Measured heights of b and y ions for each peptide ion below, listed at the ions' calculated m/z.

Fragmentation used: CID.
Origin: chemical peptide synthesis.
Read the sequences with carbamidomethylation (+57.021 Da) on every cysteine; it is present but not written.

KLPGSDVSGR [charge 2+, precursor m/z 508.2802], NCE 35
242.186	12	b2
387.691	46	y8(2+)
418.241	10	y4
444.233	22	y9(2+)
598.320	6	b6
677.321	3	y7
774.374	100	y8
887.458	9	y9

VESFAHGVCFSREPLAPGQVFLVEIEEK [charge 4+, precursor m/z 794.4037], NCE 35
259.645	1	y4(2+)
276.155	2	y2
373.700	2	y6(2+)
405.198	3	y3
459.884	1	b12(3+)
494.221	1	b9(2+)
502.898	1	b13(3+)
503.776	4	y8(2+)
518.282	9	y4
534.256	2	b5
535.249	1	b14(3+)
553.311	4	y9(2+)
567.755	2	b10(2+)
572.944	1	b15(3+)
596.623	2	b16(3+)
617.340	5	y10(2+)
628.974	6	b17(3+)
645.851	3	y11(2+)
647.325	19	y5
647.981	10	b18(3+)
652.026	2	y17(3+)
671.315	2	b6
681.037	9	y18(3+)
689.322	4	b12(2+)
690.667	18	b19(3+)
694.377	35	y12(2+)
723.690	100	b20(3+)
728.336	8	b7
729.896	4	y13(2+)
730.060	6	y19(3+)
746.393	43	y6
753.843	5	b13(2+)
772.713	37	b21(3+)
783.403	12	y20(3+)
786.438	5	y14(2+)
802.370	1	b14(2+)
810.407	21	b22(3+)
816.426	4	y21(3+)
827.405	4	b8
835.433	4	y22(3+)
843.430	14	b23(3+)
858.912	7	b15(2+)
859.477	33	y7
881.120	3	y23(3+)
886.444	17	b24(3+)
894.430	99	b16(2+)
899.485	3	y16(2+)
904.799	2	y24(3+)
953.821	3	y25(3+)
967.153	16	b26(3+)
971.467	10	b18(2+)
977.536	4	y17(2+)
982.832	4	y26(3+)
987.435	2	b9
1006.546	34	y8
1010.167	4	b27(3+)
1021.052	1	y18(2+)
1025.846	4	y27(3+)
1035.497	43	b19(2+)
1085.031	45	b20(2+)
1094.586	2	y19(2+)
1105.614	7	y9
1134.504	2	b10
1158.565	18	b21(2+)
1215.107	2	b22(2+)
1329.163	1	b24(2+)

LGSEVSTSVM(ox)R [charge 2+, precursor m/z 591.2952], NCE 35
258.145	4	b3
322.154	6	y2
387.187	8	b4
398.205	1	y7(2+)
421.223	9	y3
486.256	19	b5
506.242	5	y9(2+)
508.255	22	y4
534.753	2	y10(2+)
573.288	28	b6
609.302	24	y5
674.336	3	b7
696.334	100	y6
761.368	2	b8
795.403	33	y7
860.436	2	b9
924.445	5	y8
1007.471	2	b10
1011.478	3	y9
1068.499	3	y10

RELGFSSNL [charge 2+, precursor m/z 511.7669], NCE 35
246.145	24	y2
286.151	7	b2
333.177	14	y3
345.682	7	b6(2+)
399.235	14	b3
420.209	74	y4
446.220	93	b8(2+)
456.257	10	b4
567.277	5	y5
603.325	100	b5
624.299	12	y6
690.357	36	b6
737.383	5	y7
777.389	36	b7
891.432	36	b8

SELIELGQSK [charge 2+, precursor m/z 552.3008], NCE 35
217.082	32	b2
234.145	9	y2
330.166	47	b3
331.179	7	y6(2+)
362.203	10	y3
419.225	59	y4
443.250	44	b4
444.263	23	y8(2+)
532.309	36	y5
572.293	18	b5
661.352	100	y6
685.377	35	b6
742.398	11	b7
774.436	65	y7
870.457	18	b8
887.520	70	y8
957.489	6	b9

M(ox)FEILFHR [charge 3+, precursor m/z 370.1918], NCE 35
156.593	4	y2(2+)
175.119	10	y1
230.127	22	y3(2+)
286.669	65	y4(2+)
295.111	38	b2
312.178	19	y2
343.211	100	y5(2+)
407.732	83	y6(2+)
424.154	7	b3
459.246	44	y3
467.728	3	b7(2+)
481.266	50	y7(2+)
537.238	22	b4
572.330	4	y4
650.322	8	b5

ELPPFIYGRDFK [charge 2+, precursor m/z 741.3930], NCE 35
294.181	6	y2
571.803	2	y9(2+)
620.330	100	y10(2+)
622.331	2	y5
676.872	6	y11(2+)
697.392	2	b6
785.394	4	y6
898.478	2	y7
1142.599	4	y9
1188.605	8	b10
1239.652	2	y10

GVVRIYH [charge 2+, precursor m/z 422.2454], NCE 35
156.077	46	y1
157.097	6	b2
319.140	11	y2
344.711	15	b6(2+)
393.735	10	y6(2+)
412.267	18	b4
432.224	2	y3
525.351	13	b5
588.325	8	y4
687.394	19	y5
688.414	100	b6

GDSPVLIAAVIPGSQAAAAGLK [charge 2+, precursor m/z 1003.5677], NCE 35
569.293	2	b6
682.377	6	b7
753.414	5	b8
816.457	2	y9
824.451	10	b9
825.501	4	y18(2+)
873.479	3	y10
923.520	30	b10
970.532	100	y11
975.057	1	y21(2+)
1036.604	37	b11
1083.616	41	y12
1133.656	1	b12
1182.684	18	y13
1253.721	13	y14
1324.758	20	y15
1437.842	4	y16
1689.917	1	b19

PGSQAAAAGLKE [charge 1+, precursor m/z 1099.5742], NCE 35
370.172	13	b4
441.209	11	b5
446.261	2	y4
512.246	15	b6
517.298	11	y5
583.283	27	b7
588.335	22	y6
654.321	33	b8
659.372	18	y7
711.342	29	b9
730.409	13	y8
824.426	79	b10
858.468	3	y9
945.500	16	y10
952.521	100	b11
1002.521	8	y11

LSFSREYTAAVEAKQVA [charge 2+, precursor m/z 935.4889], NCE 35
317.182	2	y3
445.277	6	y4
516.314	8	y5
528.261	1	b9(2+)
563.780	2	b10(2+)
591.325	2	b5
645.357	8	y6
677.836	5	b12(2+)
713.354	4	b13(2+)
720.367	5	b6
744.425	7	y7
777.402	3	b14(2+)
815.462	6	y8
835.431	7	y15(2+)
841.431	96	b15(2+)
878.947	2	y16(2+)
883.431	20	b7
886.499	4	y9
890.965	100	b16(2+)
984.479	10	b8
987.547	3	y10
1055.516	22	b9
1126.553	29	b10
1150.610	2	y11
1225.621	62	b11
1354.664	42	b12
1425.701	33	b13
1553.796	19	b14

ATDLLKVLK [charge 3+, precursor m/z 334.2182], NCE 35
130.602	2	y2(2+)
147.113	4	y1
173.092	26	b2
260.197	4	y2
359.265	11	y3
414.781	100	y7(2+)
465.305	87	y8(2+)
487.360	4	y4
600.444	7	y5